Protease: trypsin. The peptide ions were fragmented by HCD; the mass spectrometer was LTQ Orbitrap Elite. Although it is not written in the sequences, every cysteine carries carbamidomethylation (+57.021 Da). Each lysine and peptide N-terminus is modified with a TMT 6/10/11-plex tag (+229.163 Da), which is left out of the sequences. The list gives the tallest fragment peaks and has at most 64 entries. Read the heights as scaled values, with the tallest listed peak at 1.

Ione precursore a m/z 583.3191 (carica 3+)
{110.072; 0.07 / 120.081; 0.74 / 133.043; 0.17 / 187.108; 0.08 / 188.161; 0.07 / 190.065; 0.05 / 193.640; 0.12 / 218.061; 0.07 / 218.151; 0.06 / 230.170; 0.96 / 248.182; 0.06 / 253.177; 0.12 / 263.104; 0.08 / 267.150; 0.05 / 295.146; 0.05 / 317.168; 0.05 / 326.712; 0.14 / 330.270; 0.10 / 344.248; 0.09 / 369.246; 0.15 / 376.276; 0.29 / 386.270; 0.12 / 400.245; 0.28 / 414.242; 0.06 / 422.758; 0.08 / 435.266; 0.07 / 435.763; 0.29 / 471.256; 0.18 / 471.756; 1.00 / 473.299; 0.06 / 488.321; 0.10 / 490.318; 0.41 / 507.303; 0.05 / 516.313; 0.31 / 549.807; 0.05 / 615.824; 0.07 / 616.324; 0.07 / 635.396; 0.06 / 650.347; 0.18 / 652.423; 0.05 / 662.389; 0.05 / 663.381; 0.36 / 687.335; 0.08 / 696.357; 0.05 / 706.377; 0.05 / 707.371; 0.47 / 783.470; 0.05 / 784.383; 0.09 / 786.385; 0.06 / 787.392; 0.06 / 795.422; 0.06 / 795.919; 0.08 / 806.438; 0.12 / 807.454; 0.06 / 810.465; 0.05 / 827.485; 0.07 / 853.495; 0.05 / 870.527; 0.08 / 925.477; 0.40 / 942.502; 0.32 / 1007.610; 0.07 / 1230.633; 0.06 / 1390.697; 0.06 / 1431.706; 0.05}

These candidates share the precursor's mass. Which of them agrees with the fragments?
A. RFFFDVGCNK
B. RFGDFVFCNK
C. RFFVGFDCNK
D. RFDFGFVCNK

A, peptide RFFFDVGCNK. b and y ions that find a matching peak: 10 for A, 6 for B, 6 for C and 7 for D.

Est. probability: 99%
Assigned peaks:
- y1+, 376.276
- y2+, 490.318
- y3+, 650.347
- y4+, 707.371
- y5+, 806.438
- b1+, 386.270
- b1++, 193.640
- b4++, 414.242
- b5+, 942.502
- b5++, 471.756
- y3-NH3++, 317.168
- b2-NH3+, 516.313
- b3-NH3+, 663.381
- b5-NH3+, 925.477
- internal GC-CO, 190.065
- internal GC, 218.061
- internal FD, 263.104
- internal FF-CO, 267.150
- internal FF, 295.146
- immonium F, 120.081
- immonium C(cam), 133.043
- intact tag, 230.170